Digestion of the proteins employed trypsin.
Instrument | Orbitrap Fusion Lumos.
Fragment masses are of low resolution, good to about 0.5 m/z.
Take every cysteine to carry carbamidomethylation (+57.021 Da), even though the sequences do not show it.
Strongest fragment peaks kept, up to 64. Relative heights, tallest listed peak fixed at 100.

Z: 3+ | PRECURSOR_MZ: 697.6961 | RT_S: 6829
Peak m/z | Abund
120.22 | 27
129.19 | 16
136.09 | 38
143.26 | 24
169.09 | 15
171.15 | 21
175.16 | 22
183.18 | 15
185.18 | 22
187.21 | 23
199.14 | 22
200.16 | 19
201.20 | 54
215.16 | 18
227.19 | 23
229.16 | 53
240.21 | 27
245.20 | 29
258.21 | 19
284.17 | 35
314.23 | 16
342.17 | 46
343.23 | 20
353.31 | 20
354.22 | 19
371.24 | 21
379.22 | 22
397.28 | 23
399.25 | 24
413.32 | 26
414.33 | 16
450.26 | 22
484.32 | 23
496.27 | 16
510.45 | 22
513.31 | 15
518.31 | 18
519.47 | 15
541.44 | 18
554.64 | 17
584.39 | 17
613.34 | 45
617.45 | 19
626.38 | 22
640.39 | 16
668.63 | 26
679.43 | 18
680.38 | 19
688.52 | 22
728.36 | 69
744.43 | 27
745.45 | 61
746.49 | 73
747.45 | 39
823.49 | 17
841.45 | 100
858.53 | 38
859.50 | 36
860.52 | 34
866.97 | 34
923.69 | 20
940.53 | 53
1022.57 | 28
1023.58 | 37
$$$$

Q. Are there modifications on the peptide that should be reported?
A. No reportable modification.

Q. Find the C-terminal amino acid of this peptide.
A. That is arginine (R).

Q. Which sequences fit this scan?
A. DLIAAGVDPADIVLDYAGFR 99%

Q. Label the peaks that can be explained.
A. 175.16 -> y1; 379.22 -> y3; 450.26 -> y4; 613.34 -> y5; 728.36 -> y6; 841.45 -> y7; 940.53 -> y8; 229.16 -> b2; 342.17 -> b3; 413.32 -> b4; 484.32 -> b5; 541.44 -> b6; 640.39 -> b7; 201.20 -> a2; 314.23 -> a3; 513.31 -> a6; 120.22 -> F immonium; 136.09 -> Y immonium

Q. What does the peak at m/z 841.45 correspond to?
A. That peak, m/z 841.45, is y7: the last 7 residues (LDYAGFR), charge 1+.